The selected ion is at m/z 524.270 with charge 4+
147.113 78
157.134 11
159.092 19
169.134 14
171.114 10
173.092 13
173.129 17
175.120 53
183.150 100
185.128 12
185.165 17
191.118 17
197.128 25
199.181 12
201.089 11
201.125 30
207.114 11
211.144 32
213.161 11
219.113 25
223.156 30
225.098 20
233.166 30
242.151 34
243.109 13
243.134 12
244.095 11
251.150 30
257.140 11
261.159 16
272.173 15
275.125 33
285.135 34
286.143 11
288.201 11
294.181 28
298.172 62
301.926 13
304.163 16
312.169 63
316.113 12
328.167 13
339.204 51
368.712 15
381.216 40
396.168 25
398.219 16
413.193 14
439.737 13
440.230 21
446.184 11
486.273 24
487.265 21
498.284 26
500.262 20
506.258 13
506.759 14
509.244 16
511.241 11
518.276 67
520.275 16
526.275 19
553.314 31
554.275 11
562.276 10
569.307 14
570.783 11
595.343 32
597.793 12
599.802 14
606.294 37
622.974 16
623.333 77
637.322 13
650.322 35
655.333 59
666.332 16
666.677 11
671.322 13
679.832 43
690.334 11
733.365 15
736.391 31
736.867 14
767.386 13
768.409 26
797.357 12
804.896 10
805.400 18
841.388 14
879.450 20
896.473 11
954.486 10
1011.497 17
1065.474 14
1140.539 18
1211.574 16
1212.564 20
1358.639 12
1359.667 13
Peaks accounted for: 147.11: y1 +K, 294.18: y2 +F, 381.22: y3 +S, 518.28: y4 +H, 655.33: y5 +H, 328.17: y5++, 219.11: y5+++, 768.41: y6 +L, 896.47: y7 +Q, 1011.50: y8 +D, 506.26: y8++, 1140.54: y9 +E, 570.78: y9++, 1211.57: y10 +A, 606.29: y10++, 1358.64: y11 +F, 679.83: y11++, 804.90: y13++ +HI, 666.33: y16+++ +LQF, 211.14: b2 +PL, 339.20: b3 +Q, 486.27: b4 +F, 623.33: b5 +H, 312.17: b5++, 368.71: b6++ +I, 599.80: b10++, 526.28: b13+++ +QLH, 500.26: y4-H2O, 637.32: y5-H2O, 879.45: y7-NH3, 439.74: y7-H2O++, 440.23: y7-NH3++, 671.32: y11-NH3++, 183.15: a2, 173.09: internal AE-CO, 201.09: internal AE, 223.16: internal HI-CO, 225.10: internal HS, 233.17: internal IF-CO, 242.15: internal LQ, 244.10: internal DQ, 251.15: internal HI, 257.14: internal FH-CO, 261.16: internal IF, 275.13: internal HH, 285.14: internal FH, 316.11: internal AED, 398.22: internal FHI, 413.19: internal QFH, 506.76: y8++ M+1, 805.40: y13++ M+1
Potential peptides:
  PLQFHIFAEDQLHHSFK (high)
Calculated mass: 2093.0483 Da
Bonds covered: 16 of 16
From protein: Glucoside xylosyltransferase 1 (GXYLT1, Q4G148)
Residues: 144-160
Taxon: Homo sapiens
Precursor neutral mass: 2093.051 Da

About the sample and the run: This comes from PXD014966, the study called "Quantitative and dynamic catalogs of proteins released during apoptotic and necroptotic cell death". organism=Homo sapiens. Sample details: time: 7 h; method: label-free. The proteins had been digested by trypsin. Fragmentation used: HCD.